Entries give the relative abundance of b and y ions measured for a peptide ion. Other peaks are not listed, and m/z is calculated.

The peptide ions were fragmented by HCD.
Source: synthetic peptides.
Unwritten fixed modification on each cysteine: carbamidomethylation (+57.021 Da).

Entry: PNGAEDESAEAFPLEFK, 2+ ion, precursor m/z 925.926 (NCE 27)
147.113	10	y1
212.103	29	b2
269.124	19	b3
294.181	38	y2
340.162	13	b4
423.224	11	y3
469.204	19	b5
536.308	4	y4
584.231	21	b6
633.361	100	y5
713.274	11	b7
780.429	22	y6
800.306	5	b8
851.466	17	y7
871.343	5	b9
980.509	13	y8
1000.385	7	b10
1051.546	15	y9
1071.422	12	b11
1138.578	23	y10
1218.491	19	b12
1267.620	12	y11
1382.647	14	y12
1428.628	2	b14
1511.690	11	y13
1557.670	3	b15
1582.727	3	y14
1639.749	9	y15
1753.792	1	y16

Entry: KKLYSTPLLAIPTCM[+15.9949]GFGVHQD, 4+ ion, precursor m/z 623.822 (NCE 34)
129.102	100	b2 2+
134.045	22	y1
257.197	5	b2
262.103	17	y2
351.664	3	y6 2+
370.281	4	b3
399.162	50	y3
409.742	9	b7 2+
466.284	15	b8 2+
522.826	17	b9 2+
533.345	5	b4
533.708	7	y9 2+
555.252	37	y5
558.345	33	b10 2+
632.758	52	y11 2+
689.300	7	y12 2+
702.321	11	y6
721.424	23	b6
759.342	32	y7
906.377	13	y8
931.561	14	b8
1044.645	7	b9
1066.408	5	y9
1115.682	15	b10
1167.456	3	y10
1228.766	9	b11
1264.509	6	y11

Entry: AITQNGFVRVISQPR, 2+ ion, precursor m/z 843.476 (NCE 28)
175.119	100	y1
185.128	22	b2
272.172	57	y2
286.176	9	b3
400.230	12	y3
414.235	8	b4
487.262	23	y4
528.278	7	b5
543.806	12	b10 2+
579.841	12	y10 2+
600.346	19	y5
600.348	19	b11 2+
636.862	12	y11 2+
699.415	22	y6
700.891	14	y12 2+
751.415	14	y13 2+
1086.605	15	b10
1199.690	19	b11
1286.722	11	b12
1414.780	35	b13